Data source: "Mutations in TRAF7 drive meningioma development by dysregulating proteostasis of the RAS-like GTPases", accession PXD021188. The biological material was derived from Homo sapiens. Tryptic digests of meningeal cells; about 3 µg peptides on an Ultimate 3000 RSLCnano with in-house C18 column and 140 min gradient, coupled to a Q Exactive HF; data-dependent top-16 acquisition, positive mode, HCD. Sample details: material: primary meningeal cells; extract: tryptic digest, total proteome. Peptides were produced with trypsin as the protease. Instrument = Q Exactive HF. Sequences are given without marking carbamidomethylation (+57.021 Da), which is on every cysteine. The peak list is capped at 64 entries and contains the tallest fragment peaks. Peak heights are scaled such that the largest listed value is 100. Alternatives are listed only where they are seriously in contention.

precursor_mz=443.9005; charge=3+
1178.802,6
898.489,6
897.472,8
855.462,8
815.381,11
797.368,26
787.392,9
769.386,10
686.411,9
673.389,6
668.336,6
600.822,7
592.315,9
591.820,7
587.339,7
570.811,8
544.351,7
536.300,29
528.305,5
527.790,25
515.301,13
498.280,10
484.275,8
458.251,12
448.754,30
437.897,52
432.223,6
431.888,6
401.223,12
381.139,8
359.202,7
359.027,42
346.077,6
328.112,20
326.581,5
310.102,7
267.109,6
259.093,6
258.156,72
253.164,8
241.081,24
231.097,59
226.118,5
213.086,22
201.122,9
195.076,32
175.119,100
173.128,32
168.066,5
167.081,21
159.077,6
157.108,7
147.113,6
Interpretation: EESALREPSRR (highly likely)
Formula: C53H92N20O20; Precursor error: -0.0 ppm; Bonds covered: 4 of 10; Taxon: Homo sapiens; Observed mass: 1328.680 Da
Explained peaks: 175.119 -> y1+; 258.156 -> y4++; 231.097 -> a2+; 437.897 -> parent-H2O+++; 448.754 -> y7-NH3++; 536.300 -> y9++; 797.368 -> b7-H2O+; 527.790 -> y9-NH3++; 241.081 -> b2-H2O+; 328.112 -> b3-H2O+; 515.301 -> y4+; 401.223 -> y3-NH3+; 815.381 -> b7+; 498.280 -> y4-NH3+; 592.315 -> y10-NH3++; 787.392 -> a7+; 484.275 -> y8-NH3++; 157.108 -> y1-H2O+; 591.820 -> y10-H2O++; 600.822 -> y10++; 259.093 -> b2+; 159.077 -> internal-SA; 668.336 -> b6-H2O+